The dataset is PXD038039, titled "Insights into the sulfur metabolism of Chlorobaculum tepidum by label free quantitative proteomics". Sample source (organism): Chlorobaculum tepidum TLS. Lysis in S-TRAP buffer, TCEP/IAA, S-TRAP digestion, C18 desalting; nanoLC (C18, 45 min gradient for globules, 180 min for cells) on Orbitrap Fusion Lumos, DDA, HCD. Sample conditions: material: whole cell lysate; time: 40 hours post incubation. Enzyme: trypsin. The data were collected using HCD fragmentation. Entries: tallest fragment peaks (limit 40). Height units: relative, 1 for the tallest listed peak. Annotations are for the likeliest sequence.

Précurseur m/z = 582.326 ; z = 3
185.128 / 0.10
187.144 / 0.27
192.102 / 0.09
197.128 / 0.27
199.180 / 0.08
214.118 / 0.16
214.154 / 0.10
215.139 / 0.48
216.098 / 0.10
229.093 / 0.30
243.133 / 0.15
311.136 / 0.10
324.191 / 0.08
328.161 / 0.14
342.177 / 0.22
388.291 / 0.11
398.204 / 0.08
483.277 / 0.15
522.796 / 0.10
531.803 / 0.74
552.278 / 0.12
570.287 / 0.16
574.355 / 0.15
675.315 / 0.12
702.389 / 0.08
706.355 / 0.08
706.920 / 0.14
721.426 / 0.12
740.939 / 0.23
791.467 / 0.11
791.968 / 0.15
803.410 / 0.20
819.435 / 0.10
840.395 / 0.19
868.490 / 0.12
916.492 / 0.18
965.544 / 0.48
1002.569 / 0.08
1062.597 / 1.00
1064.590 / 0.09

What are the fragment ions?
1062.597 is y9; 531.803 is y9++; 215.139 is a2; 965.544 is y8; 229.093 is int. NN; 342.177 is int. NNL; 570.287 is b5; 214.118 is int. VN; 483.277 is y8++; 574.355 is y5; 243.133 is b2; 328.161 is int. VNN; 721.426 is y6; 552.278 is b5-H2O; 675.315 is int. PPFFAD; 868.490 is y7; 388.291 is y3; 522.796 is y9-H2O++; 324.191 is b3-H2O; 706.355 is int. PFFADK; 702.389 is y12++

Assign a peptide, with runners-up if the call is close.
  ELVNNLPPFFADKIK [99%]

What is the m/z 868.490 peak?
The ion at m/z 868.490 is y7, corresponding to the last 7 residues (FFADKIK), charge 1+.

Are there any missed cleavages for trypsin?
1, on the C-terminal side of K13.

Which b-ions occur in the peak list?
b2 and b5.